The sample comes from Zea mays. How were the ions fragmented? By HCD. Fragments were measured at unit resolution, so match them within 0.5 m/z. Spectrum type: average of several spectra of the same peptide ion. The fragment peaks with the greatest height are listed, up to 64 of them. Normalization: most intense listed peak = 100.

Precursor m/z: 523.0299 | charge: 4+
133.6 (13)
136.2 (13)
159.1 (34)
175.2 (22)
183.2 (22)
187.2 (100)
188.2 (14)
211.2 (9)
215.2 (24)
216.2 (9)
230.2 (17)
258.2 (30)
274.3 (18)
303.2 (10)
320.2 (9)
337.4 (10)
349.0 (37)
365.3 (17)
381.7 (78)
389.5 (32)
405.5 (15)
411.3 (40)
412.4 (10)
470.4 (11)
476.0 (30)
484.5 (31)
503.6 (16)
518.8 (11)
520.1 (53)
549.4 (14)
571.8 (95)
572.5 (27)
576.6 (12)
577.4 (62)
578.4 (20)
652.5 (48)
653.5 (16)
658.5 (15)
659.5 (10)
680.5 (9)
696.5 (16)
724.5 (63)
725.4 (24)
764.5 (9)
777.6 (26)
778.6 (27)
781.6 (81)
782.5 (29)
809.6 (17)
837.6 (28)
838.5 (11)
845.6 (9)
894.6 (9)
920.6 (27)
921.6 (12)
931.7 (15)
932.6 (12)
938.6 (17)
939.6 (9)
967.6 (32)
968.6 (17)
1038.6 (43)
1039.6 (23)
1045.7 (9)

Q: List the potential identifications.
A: YRQEFLTIAWEQIHVR (confidence 0.99)

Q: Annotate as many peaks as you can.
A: 175.2 -> y(1), 274.3 -> y(2), 411.3 -> y(3), 652.5 -> y(5), 781.6 -> y(6), 967.6 -> y(7), 484.5 -> y(7)++, 1038.6 -> y(8), 520.1 -> y(8)++, 576.6 -> y(9)++, 320.2 -> b(2), 577.4 -> b(4), 724.5 -> b(5), 837.6 -> b(6), 938.6 -> b(7), 764.5 -> y(6)-NH3, 303.2 -> b(2)-NH3, 920.6 -> b(7)-H2O, 549.4 -> a(4), 696.5 -> a(5), 809.6 -> a(6), 518.8 -> p-H2O++++, 136.2 -> imm Y, 159.1 -> imm W, 412.4 -> y(3) isotope, 578.4 -> b(4) isotope, 653.5 -> y(5) isotope, 725.4 -> b(5) isotope, 782.5 -> y(6) isotope, 838.5 -> b(6) isotope, 939.6 -> b(7) isotope, 968.6 -> y(7) isotope, 1039.6 -> y(8) isotope

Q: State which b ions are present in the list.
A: b2, b4, b5, b6 and b7.

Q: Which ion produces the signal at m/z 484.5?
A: m/z 484.5 is labelled y(7)++, which refers to the last 7 residues (WEQIHVR), charge 2+.